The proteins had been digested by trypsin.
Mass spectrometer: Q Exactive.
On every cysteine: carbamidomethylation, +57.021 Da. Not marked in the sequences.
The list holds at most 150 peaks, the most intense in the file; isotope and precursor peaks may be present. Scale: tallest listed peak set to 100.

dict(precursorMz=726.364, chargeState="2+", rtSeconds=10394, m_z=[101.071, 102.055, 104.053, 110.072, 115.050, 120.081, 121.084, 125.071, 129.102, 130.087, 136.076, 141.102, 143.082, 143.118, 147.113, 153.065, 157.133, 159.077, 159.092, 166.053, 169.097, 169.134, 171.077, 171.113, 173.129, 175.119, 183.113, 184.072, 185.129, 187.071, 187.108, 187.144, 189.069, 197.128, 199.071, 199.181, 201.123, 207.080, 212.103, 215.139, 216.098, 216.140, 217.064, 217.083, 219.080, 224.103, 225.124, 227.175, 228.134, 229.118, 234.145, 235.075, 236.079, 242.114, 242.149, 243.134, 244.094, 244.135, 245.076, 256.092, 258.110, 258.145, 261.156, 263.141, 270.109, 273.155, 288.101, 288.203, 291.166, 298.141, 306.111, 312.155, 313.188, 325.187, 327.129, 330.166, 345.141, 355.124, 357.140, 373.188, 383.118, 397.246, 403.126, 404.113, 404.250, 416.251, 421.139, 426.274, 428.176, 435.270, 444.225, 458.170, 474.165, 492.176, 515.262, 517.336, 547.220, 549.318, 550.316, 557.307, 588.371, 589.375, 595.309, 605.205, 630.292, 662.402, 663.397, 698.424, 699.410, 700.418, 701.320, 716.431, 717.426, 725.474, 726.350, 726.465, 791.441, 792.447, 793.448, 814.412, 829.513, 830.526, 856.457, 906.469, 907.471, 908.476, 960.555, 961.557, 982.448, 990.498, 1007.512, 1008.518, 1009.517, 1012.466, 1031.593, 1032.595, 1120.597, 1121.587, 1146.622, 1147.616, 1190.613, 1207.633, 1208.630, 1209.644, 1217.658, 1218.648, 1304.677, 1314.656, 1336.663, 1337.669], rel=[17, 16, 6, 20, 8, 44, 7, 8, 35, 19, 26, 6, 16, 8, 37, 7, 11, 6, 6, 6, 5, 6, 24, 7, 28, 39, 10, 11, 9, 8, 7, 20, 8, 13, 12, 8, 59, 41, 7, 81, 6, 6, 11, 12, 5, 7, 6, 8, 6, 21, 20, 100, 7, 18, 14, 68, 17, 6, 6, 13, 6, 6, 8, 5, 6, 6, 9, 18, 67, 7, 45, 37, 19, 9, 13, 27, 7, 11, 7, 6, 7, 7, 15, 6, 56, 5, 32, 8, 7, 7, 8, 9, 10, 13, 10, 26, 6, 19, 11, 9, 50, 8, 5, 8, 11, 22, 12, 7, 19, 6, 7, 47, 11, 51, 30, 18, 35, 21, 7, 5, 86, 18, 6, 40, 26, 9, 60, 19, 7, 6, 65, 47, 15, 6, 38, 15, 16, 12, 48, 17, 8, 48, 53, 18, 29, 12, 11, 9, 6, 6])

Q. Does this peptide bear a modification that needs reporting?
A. Yes, this peptide carries oxidation on M1.

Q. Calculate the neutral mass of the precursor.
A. Take the m/z, subtract 1.00728, multiply what remains by 2, and you get 1450.713 Da.

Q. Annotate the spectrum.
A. 147.113 y1 +K, 234.145 y2 +S, 291.166 y3 +G, 404.250 y4 +L, 517.336 y5 +L, 588.371 y6 +A, 716.431 y7 +Q, 829.513 y8 +L, 960.555 y9 +M, 1031.593 y10 +A, 1146.622 y11 +D, 1217.658 y12 +A, 1304.677 y13 +S, 235.075 b2 +M[+15.9949]S, 306.111 b3 +A, 421.139 b4 +D, 492.176 b5 +A, 129.102 y1-H2O, 130.087 y1-NH3, 273.155 y3-H2O, 698.424 y7-H2O, 699.410 y7-NH3, 171.077 b2-CH4SO, 217.064 b2-H2O, 242.114 b3-CH4SO, 288.101 b3-H2O, 357.140 b4-CH4SO, 403.126 b4-H2O, 428.176 b5-CH4SO, 474.165 b5-H2O, 605.205 b6-H2O, 207.080 a2, 143.118 internal LG-CO, 157.133 internal AL-CO, 159.077 internal SA, 171.113 internal LG, 185.129 internal AL, 187.071 internal AD, 199.181 internal LL-CO, 227.175 internal LL, 242.149 internal LQ, 258.110 internal ADA, 258.145 internal LGS, 313.188 internal LQA, 345.141 internal SADA, 373.188 internal MLQ, 426.274 internal LQAL, 444.225 internal AMLQ, 101.071 Imm-Q, 104.053 Imm-M, 236.079 b2 iso1, 589.375 y6 iso1, 700.418 y7-NH3 iso1, 961.557 y9 iso1, 1032.595 y10 iso1, 1147.616 y11 iso1

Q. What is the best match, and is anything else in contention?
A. M[+15.9949]SADAMLQALLGSK
Est. probability: 99%
Lower-ranked matches: none close
Likely co-fragmented peptide: LESLTDEINFLR [z=2] - 175.119 y1, 243.134 b2, 288.203 y2, 330.166 b3, 435.270 y3, 549.318 y4, 662.402 y5, 791.441 y6, 906.469 y7, 1007.512 y8, 1120.597 y9, 1207.633 y10